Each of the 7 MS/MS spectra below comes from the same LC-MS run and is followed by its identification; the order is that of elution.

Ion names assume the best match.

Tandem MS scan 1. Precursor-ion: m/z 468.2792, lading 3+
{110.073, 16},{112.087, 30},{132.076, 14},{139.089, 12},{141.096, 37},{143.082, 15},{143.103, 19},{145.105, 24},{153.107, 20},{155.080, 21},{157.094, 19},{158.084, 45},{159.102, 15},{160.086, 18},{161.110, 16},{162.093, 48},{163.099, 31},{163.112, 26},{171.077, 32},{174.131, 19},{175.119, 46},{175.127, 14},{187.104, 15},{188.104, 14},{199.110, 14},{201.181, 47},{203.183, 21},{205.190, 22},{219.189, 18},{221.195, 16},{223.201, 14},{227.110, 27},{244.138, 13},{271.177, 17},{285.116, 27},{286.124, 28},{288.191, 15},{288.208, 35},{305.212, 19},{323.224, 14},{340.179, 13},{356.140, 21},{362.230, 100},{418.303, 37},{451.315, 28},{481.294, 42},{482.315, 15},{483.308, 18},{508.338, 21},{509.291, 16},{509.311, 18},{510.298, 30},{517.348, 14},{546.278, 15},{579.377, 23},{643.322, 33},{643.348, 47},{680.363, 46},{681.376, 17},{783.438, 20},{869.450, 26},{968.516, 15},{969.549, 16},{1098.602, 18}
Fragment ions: 175.119 y1; 288.208 y2; 546.278 y4; 643.348 y5; 418.303 b1; 271.177 y2-17; 869.450 y7-17; 968.516 y8-17; 969.549 b6-17; 1098.602 b7-17; 112.087 imm. R-17
Best match: [iTRAQ8plex]-IVSRPEELR - firm

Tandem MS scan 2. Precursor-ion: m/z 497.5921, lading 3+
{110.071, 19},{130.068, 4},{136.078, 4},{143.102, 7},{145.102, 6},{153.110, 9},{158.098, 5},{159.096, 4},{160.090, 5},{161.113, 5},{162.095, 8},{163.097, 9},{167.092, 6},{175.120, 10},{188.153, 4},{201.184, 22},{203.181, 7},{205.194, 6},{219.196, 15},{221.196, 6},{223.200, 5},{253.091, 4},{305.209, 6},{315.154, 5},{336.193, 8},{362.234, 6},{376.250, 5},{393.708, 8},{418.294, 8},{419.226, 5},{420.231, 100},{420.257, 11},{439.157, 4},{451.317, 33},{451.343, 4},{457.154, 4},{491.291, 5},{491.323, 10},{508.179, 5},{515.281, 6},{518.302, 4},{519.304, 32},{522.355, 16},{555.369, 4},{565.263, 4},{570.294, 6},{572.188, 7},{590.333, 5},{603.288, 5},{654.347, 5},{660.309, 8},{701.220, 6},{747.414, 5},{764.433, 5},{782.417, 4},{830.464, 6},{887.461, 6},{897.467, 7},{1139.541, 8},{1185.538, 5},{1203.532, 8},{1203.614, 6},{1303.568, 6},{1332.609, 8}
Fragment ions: 175.120 y1; 515.281 y4; 336.193 y5^2; 393.708 y6^2; 565.263 y9^2; 362.234 b1; 654.347 y5-17; 159.096 imm. W
Best match: [iTRAQ8plex]-GLDDDRGPWR - good

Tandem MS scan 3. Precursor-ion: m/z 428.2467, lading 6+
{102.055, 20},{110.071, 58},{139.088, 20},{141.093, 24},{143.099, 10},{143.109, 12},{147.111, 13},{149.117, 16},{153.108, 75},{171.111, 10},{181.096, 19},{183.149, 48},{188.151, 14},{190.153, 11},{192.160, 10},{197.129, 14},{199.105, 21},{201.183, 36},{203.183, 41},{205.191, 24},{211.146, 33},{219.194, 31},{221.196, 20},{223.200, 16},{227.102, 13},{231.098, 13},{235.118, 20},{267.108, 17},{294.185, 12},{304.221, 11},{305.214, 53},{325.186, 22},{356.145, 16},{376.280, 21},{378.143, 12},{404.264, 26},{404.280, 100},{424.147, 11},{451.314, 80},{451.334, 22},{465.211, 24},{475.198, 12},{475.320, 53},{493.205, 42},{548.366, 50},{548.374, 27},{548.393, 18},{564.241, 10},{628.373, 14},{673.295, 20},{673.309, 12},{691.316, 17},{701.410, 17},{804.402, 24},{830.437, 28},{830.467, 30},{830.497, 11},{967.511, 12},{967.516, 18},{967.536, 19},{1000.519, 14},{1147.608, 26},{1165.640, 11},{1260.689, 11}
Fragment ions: 451.314 y1; 548.374 y2; 404.280 b1; 475.320 b2; 701.410 b4; 830.467 b5; 967.516 b6; 1147.608 b8-18; 1260.689 b9-18; 1000.519 b16-17^2; 376.280 a1; 325.186 internal-PLN; 356.145 internal-PEE; 465.211 internal-EHPT; 493.205 internal-PEEH; 102.055 imm. E; 110.071 imm. H; 305.214 tag ion
Best match: [iTRAQ8plex]-VAPEEHPTLLTEAPLNPK[iTRAQ8plex] - good

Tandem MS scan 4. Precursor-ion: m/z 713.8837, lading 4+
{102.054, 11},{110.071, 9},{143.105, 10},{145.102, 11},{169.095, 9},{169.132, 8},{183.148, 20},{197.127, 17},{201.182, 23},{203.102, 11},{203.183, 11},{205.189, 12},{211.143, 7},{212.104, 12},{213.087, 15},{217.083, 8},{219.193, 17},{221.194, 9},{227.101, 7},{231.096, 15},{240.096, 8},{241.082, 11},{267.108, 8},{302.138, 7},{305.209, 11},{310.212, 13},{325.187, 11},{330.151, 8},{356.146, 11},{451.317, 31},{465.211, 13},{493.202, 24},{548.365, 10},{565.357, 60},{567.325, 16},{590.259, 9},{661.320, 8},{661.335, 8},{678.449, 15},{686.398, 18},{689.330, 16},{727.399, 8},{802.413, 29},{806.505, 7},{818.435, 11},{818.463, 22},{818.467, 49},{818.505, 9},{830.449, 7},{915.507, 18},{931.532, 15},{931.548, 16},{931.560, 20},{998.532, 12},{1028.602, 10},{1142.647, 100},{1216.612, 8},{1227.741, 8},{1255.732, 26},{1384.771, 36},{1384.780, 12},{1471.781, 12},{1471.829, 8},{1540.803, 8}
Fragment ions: 451.317 y1; 565.357 y2; 678.449 y3; 806.505 y4; 818.467 b4; 931.548 b5; 1028.602 b6; 1142.647 b7; 1255.732 b8; 1384.771 b9; 727.399 b10-18^2; 1227.741 a8; 325.187 internal-LPN; 102.054 imm. E
Best match: [iTRAQ8plex]-IREDLPNLESSEETEQINK[iTRAQ8plex] - firm

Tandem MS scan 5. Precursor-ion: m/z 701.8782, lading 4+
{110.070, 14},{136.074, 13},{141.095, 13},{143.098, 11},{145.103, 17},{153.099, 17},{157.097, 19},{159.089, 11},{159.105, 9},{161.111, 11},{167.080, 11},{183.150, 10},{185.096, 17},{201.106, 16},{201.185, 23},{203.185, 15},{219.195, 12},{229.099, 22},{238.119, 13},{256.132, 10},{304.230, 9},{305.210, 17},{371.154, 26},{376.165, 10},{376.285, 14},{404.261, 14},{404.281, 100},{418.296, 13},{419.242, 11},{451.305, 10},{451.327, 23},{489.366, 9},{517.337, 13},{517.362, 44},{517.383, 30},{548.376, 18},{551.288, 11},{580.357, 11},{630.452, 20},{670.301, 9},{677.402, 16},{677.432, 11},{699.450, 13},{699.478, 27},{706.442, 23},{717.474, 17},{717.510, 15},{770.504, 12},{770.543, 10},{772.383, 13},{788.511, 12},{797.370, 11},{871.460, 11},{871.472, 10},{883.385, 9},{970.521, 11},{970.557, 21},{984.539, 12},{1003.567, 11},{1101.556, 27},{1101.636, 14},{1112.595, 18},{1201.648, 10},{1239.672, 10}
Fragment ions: 451.327 y1; 548.376 y2; 772.383 b4; 871.460 b5; 984.539 b6; 1112.595 b7; 110.070 imm. H; 159.089 imm. W; 305.210 tag ion
Best match: [iTRAQ8plex]-HTDNVIQWLNAM[Oxidation]DDIGLPK[iTRAQ8plex] - good

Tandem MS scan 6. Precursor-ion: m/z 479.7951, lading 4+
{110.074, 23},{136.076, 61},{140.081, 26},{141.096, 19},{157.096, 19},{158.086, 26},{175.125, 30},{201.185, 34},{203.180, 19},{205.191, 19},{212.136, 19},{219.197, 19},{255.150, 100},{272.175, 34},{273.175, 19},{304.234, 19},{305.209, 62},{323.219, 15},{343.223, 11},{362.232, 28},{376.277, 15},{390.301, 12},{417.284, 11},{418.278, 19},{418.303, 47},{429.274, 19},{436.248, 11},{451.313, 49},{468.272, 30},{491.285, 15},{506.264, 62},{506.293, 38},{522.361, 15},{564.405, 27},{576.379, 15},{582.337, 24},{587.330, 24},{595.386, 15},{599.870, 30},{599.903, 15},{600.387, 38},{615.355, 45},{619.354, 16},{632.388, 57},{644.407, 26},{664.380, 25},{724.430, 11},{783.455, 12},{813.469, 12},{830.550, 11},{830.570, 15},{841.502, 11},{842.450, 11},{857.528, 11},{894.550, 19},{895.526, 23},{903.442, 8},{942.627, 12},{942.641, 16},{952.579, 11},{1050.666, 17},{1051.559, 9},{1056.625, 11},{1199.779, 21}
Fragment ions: 272.175 y2; 506.264 y4; 619.354 y5; 418.303 b1; 857.528 b5; 429.274 b5^2; 599.870 b8^2; 644.407 b3-17; 390.301 a1; 136.076 imm. Y; 305.209 tag ion
Best match: [iTRAQ8plex]-LSRPVILDVLYAPR - good

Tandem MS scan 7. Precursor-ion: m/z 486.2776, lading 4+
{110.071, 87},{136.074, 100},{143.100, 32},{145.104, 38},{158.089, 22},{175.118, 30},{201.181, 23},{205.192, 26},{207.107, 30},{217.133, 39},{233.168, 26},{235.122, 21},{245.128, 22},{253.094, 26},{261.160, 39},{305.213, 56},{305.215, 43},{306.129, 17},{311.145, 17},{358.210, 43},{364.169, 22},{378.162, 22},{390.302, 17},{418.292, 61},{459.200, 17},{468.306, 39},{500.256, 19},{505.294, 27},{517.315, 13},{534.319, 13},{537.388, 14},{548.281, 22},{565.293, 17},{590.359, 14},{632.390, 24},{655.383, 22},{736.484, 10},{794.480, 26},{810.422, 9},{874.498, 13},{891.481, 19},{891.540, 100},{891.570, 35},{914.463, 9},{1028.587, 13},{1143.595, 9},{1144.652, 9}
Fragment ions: 175.118 y1; 794.480 y6; 891.540 y7; 1028.587 y8; 418.292 b1; 158.089 y1-17; 517.315 y4-17; 874.498 y7-17; 390.302 a1; 358.210 internal-PFI; 110.071 imm. H; 136.074 imm. Y
Best match: [iTRAQ8plex]-LFYADHPFIFLVR - good

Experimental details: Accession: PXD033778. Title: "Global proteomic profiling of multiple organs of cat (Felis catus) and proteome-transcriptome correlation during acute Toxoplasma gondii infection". The sample analysed here came from Felis catus. Sample details: time: 7 days post-infection. Proteins were proteolysed with trypsin. MS used: TripleTOF 5600.